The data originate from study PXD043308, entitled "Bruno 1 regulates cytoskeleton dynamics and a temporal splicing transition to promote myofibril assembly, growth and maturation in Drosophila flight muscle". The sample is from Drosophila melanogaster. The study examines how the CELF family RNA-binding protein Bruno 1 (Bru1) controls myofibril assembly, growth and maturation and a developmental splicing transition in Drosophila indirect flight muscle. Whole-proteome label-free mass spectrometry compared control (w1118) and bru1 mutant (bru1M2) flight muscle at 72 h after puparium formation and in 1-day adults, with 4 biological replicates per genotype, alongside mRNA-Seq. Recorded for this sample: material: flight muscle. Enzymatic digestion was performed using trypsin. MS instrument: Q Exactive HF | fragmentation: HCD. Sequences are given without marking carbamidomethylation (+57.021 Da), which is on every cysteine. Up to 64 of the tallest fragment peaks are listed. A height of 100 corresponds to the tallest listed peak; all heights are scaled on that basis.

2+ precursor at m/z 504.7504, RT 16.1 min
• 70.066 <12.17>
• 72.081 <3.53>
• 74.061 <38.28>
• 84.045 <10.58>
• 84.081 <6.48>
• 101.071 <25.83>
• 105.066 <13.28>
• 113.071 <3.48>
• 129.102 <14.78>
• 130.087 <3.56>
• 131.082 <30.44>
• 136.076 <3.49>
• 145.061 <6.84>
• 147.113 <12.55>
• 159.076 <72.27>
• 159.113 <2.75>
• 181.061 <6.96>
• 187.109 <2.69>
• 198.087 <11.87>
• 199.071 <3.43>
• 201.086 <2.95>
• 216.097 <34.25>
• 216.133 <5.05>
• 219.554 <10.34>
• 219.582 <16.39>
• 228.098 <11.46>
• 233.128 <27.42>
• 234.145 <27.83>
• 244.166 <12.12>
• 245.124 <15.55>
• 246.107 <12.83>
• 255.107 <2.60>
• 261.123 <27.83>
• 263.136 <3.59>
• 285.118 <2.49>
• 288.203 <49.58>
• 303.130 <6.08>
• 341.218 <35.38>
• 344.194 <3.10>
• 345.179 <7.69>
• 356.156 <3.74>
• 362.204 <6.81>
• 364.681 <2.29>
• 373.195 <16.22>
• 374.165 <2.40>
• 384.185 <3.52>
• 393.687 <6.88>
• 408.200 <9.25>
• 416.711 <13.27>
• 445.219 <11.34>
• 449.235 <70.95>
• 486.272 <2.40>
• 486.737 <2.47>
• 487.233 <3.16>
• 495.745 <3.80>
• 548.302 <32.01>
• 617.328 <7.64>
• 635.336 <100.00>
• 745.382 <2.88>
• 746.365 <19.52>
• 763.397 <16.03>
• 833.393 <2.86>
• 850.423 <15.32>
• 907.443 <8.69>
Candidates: {"TGSQSVSQSK": "firm"}
Cleavages seen: 9 of 9; Source protein: PDZ and LIM domain protein Zasp (Zasp52, A1ZA47); Location: 1697-1706; Protein's organism: Drosophila melanogaster; Neutral mass: 1007.486 Da
Interpreted peaks: 72.081 = immonium V; 74.061 = a1; 84.045 = immonium Q-17; 84.081 = immonium K-17; 101.071 = immonium Q; 129.102 = y1-18; 130.087 = y1-17; 131.082 = a2; 145.061 = GS internal; 147.113 = y1; 159.076 = b2; 159.113 = SV-28 internal; 187.109 = SV internal; 198.087 = SQ-18 internal; 216.097 = SQ internal; 216.133 = y2-18; 228.098 = b3-18; 234.145 = y2; 246.107 = b3; 285.118 = SQS-18 internal; 303.130 = SQS internal; 344.194 = y3-18; 345.179 = y3-17; 356.156 = b4-18; 362.204 = y3; 373.195 = y7-18^2; 374.165 = b4; 416.711 = y8-18^2; 445.219 = y9-18^2; 449.235 = y4; 495.745 = precursor-18^2; 548.302 = y5; 617.328 = y6-18; 635.336 = y6; 745.382 = y7-18; 746.365 = y7-17; 763.397 = y7; 833.393 = y8-17; 850.423 = y8; 907.443 = y9